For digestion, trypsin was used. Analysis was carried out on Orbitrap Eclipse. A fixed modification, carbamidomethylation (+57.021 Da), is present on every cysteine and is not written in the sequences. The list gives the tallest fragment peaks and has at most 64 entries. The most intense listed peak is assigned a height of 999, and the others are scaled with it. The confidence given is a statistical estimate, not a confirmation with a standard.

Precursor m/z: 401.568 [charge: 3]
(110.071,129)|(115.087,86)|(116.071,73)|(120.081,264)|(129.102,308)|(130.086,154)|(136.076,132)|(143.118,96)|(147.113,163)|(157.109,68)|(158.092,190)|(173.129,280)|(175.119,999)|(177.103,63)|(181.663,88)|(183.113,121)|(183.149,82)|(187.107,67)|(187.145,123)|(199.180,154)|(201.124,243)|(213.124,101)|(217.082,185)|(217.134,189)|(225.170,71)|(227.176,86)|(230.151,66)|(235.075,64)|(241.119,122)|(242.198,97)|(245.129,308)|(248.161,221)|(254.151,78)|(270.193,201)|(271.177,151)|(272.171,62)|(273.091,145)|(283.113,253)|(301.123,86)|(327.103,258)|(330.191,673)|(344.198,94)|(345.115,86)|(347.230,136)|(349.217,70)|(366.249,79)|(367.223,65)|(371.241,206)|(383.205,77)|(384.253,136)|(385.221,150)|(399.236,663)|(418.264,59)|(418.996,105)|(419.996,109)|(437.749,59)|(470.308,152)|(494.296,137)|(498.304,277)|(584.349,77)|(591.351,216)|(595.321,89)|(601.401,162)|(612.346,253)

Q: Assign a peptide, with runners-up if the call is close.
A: RIEVNPFVTK
Confidence in the match: 99%
Other contenders: none

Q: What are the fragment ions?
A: y2-NH3++ (116.071); immonium F (120.081); y1-H2O+ (129.102); y1-NH3+ (130.086); y1+ (147.113); y2-H2O+ (230.151); a2+ (242.198); y2+ (248.161); b2+ (270.193); y6-H2O++ (344.198); y3+ (347.230); a3+ (371.241); b3+ (399.236); a4+ (470.308); y4+ (494.296); b4+ (498.304); a5+ (584.349); y5+ (591.351); b5-NH3+ (595.321); b5+ (612.346)

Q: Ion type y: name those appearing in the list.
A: y1, y2, y3, y4 and y5.